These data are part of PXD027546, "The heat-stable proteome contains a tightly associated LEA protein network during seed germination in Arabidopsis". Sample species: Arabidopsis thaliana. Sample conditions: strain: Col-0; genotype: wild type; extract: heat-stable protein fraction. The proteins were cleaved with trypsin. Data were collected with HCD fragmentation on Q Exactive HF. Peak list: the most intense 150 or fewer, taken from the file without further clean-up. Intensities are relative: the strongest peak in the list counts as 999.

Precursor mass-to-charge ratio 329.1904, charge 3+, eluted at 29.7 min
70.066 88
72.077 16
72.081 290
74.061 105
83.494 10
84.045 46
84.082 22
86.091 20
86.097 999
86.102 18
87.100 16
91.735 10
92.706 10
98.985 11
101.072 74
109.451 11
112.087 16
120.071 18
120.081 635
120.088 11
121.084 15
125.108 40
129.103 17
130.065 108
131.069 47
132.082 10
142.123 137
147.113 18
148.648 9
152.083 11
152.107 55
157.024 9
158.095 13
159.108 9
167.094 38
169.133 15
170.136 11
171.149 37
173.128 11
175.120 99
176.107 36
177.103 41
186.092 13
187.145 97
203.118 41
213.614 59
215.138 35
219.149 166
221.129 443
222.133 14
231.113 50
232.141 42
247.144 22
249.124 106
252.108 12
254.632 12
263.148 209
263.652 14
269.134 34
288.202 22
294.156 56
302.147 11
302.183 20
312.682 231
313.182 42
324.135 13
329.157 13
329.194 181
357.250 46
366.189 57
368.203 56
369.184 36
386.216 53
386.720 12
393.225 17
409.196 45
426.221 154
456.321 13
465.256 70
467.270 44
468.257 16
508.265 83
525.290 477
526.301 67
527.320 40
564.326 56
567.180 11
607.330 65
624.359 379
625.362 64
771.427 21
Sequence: LTFVVH[Carbamidomethyl]GR [90%]
Molecular formula: C45H72N14O11
Precursor error: -1.1 ppm
Explained intensity: 76%
Species: Arabidopsis thaliana
Interpreted peaks: y1 175.120; y2 232.141; y3 426.221; y3++ 213.614; y4 525.290; y4++ 263.148; y5 624.359; y5++ 312.682; y6 771.427; y6++ 386.216; b2 215.138; y1-NH3 158.095; y3-NH3 409.196; y4-NH3 508.265; y5-NH3 607.330; a2 187.145; precursor+++ 329.194; internal-FV-CO 219.149; internal-TF-CO 221.129; internal-TF-H2O 231.113; internal-FV 247.144; internal-TF 249.124; internal-H[Carbamidomethyl]G 252.108; internal-VH[Carbamidomethyl] 294.156; internal-VVH[Carbamidomethyl] 393.225; Imm-V 72.081; Imm-T 74.061; Imm-L/I 86.097; Imm-R-NH3 112.087; Imm-F 120.081; Imm-L/I isotope 87.100; Imm-F isotope 121.084; internal-TF-CO isotope 222.133; y4++ isotope 263.652; y5++ isotope 313.182; y6++ isotope 386.720; y5 isotope 625.362